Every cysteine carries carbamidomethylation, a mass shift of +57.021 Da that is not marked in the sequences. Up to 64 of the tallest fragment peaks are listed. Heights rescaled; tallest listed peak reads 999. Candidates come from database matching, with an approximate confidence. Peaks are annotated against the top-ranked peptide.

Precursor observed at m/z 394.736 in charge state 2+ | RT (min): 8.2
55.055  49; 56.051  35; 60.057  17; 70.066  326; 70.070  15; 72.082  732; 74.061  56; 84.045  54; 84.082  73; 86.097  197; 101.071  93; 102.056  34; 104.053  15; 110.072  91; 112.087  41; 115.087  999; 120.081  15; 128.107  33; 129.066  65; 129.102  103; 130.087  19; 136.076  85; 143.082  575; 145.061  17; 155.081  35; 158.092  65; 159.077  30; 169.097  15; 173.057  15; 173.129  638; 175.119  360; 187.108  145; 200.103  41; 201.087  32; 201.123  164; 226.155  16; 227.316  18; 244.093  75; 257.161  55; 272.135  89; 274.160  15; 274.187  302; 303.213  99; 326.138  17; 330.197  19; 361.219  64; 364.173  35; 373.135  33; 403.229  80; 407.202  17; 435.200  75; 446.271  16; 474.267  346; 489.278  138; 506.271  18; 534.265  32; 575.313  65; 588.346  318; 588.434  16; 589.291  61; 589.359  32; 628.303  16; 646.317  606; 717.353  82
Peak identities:
y(1)	175.12
y(2)	274.19
y(3)	361.22
y(4)	489.28
y(5)	588.35
b(2)	201.12
y(1)-NH3	158.09
y(2)-NH3	257.16
a(1)	74.06
a(2)	173.13
V immonium	72.08
Q-NH3 immonium	84.05
Q immonium	101.07
R-NH3 immonium	112.09
Possible peptides:
#1 TVVQSVR	0.99
PTMs: none | Calculated mass: 787.4552 Da | Bonds covered: 5 of 6 | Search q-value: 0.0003 | Observed mass: 787.457 Da | Stretches of unproven order: T1-V2

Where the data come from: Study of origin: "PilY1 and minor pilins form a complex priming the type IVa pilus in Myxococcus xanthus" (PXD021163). Derived from Myxococcus xanthus DK 1622. Experimental condition: strain: DK1622 derivative. Proteins were proteolysed with trypsin. What were the spectra measured on? Q Exactive.